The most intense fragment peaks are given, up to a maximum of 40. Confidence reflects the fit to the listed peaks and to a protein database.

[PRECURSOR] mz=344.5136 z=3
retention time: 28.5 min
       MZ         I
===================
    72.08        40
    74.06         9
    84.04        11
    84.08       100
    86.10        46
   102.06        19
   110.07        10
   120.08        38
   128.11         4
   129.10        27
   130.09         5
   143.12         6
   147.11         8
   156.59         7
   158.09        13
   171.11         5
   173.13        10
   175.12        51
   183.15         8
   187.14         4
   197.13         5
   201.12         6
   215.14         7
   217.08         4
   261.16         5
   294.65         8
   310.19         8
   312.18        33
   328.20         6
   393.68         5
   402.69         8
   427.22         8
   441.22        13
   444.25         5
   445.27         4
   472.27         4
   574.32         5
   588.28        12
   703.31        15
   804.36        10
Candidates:
1. KVTDFEHR [0.99]
Elemental formula: C45H70N14O14 | Theoretical neutral mass: 1030.5196 Da | Mass error: -0.6 ppm | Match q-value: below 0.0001 | Protein: ATP-dependent 6-phosphofructokinase, platelet type (Pfkp, Q9WUA3) | Residues: 736-743 | Protein's organism: Mus musculus | Observed mass: 1030.519 Da | Residues the ladder does not order: K1-V2
Interpreted peaks:
- y1, 175.12
- y2, 312.18
- y2 2+, 156.59
- y3, 441.22
- y4, 588.28
- y4 2+, 294.65
- y5, 703.31
- y6, 804.36
- y6 2+, 402.69
- b4, 444.25
- y1-NH3, 158.09
- y6-H2O 2+, 393.68
- b4-NH3, 427.22
- internal-VT-CO, 173.13
- internal-VT, 201.12
- internal-TD, 217.08
- imm V, 72.08
- imm T, 74.06
- imm E-H2O, 84.04
- imm K-NH3, 84.08
- imm E, 102.06
- imm H, 110.07
- imm F, 120.08

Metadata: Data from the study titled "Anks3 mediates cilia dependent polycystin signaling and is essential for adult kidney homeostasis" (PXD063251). The sample is from Mus musculus. Experimental condition: strain: Pkd1 flox/flox; Pax8rtTA; TetOCre; material: primary kidney cell culture; extract: anti-Anks3 immunoprecipitate, 75 kDa gel band. Digest: trypsin. Measurements were performed with Q Exactive Plus as the instrument.